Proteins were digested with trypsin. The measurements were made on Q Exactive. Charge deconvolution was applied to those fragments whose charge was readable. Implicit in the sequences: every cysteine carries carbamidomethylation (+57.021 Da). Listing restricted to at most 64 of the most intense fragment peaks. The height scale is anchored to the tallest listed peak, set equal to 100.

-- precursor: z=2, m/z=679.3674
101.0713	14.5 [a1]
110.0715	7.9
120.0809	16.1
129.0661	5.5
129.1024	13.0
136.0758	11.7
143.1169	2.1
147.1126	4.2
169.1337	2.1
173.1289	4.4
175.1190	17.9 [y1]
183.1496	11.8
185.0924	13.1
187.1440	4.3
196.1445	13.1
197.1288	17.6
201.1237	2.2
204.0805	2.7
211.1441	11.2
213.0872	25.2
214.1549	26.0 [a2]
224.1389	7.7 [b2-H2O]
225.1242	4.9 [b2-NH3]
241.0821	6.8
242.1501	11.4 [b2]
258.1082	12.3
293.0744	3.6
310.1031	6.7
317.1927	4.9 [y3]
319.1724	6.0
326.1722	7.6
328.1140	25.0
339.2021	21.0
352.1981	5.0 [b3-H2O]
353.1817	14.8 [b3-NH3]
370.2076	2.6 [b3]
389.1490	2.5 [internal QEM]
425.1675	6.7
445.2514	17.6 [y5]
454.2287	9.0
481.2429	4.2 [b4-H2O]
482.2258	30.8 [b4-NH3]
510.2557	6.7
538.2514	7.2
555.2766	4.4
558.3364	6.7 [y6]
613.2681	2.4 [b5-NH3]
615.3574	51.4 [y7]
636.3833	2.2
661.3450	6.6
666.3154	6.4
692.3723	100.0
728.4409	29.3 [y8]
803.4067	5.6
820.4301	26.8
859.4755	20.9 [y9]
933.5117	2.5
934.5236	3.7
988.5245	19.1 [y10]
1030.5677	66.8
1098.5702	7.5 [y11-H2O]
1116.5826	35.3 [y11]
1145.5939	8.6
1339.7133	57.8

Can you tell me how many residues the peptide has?
The peptide has 13 residues.

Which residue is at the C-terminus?
Arginine, written R.

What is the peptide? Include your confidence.
QIQEMLGLGAAAR (confidence 0.99)

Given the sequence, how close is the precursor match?
From the calculated m/z, 679.3665, an error of +1.4 ppm follows.

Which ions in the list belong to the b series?
b2 and b3.

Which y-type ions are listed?
y1, y3, y5, y6, y7, y8, y9, y10 and y11.

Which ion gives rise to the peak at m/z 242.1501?
m/z 242.1501, ion b2, the first 2 residues (QI), charge 1+.